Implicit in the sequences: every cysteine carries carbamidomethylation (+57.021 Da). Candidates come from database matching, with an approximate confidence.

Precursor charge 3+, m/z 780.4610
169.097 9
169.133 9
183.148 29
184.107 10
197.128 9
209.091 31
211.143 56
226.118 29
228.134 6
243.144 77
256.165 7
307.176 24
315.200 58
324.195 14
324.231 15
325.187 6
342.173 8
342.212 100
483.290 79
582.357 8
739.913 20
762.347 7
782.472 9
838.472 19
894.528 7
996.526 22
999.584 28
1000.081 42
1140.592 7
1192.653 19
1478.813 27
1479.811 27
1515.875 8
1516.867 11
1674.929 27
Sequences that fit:
* NKVPIIPVPLKDQDSLVPAPAK (prob. 90%)
Theoretical neutral mass: 2338.3624 Da
Mass error: -0.5 ppm
Intensity explained: 76%
Precursor neutral mass: 2338.361 Da
Order not fixed by the main ion series: N1-K2, P4-I6, P7-V8, P9-K11, D12-D14, S15-L16, P18-A19, P20-K22
Peaks accounted for: 315.200 is y3, 483.290 is y5, 582.357 is y6, 782.472 is y8, 1140.592 is y11, 1478.813 is y14, 739.913 is y14^2, 1674.929 is y16, 999.584 is y19^2, 243.144 is b2, 342.212 is b3, 226.118 is b2-NH3, 325.187 is b3-NH3, 169.097 is int PA, 169.133 is int VP-CO, 183.148 is int PI-CO, 197.128 is int VP, 211.143 is int PI, 1000.081 is y19^2 iso1, 1479.811 is y14 iso1

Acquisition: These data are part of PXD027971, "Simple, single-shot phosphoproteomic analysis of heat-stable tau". Species listed for the study: Macaca mulatta and Rattus norvegicus. Conditions of this sample: material: dorsolateral prefrontal cortex; time: 19.5 years of age; age group: aged, low tau phosphorylation; extract: heat-stable fraction, total lysate (unenriched). Digested with trypsin. The mass spectrometer was Q Exactive.